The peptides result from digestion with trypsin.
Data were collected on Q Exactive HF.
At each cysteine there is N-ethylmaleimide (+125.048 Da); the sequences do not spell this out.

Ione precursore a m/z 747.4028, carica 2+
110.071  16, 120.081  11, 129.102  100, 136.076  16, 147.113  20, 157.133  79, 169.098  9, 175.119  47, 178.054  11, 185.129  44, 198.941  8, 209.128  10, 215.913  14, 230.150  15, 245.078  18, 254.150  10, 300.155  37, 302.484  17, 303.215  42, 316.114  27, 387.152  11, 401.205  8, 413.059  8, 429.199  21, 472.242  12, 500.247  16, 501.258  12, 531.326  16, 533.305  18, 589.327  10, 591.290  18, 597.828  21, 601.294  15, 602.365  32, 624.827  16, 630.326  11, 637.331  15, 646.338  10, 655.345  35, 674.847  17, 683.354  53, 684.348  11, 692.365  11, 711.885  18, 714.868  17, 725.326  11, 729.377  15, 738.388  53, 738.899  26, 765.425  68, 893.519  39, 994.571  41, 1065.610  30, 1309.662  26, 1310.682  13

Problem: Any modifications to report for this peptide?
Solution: No modification to report.

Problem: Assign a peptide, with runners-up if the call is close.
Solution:
  ALDEATKYALDRK, secure

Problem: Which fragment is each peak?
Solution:
129.102  y1-H2O
136.076  immonium Y
147.113  y1
157.133  a2
185.129  b2
230.150  int(TK)
245.078  int(DE)
300.155  b3
303.215  y2
316.114  int(DEA)
401.205  a4
429.199  b4
531.326  y4
533.305  y9++
597.828  y10++
602.365  y5
646.338  y11-H2O++
655.345  y11++
711.885  y12++
729.377  b7
738.388  precursor-H2O++
738.899  precursor-NH3++
765.425  y6
893.519  y7
994.571  y8
1065.610  y9
1309.662  y11

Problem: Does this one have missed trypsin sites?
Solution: 2, after K7 and R12.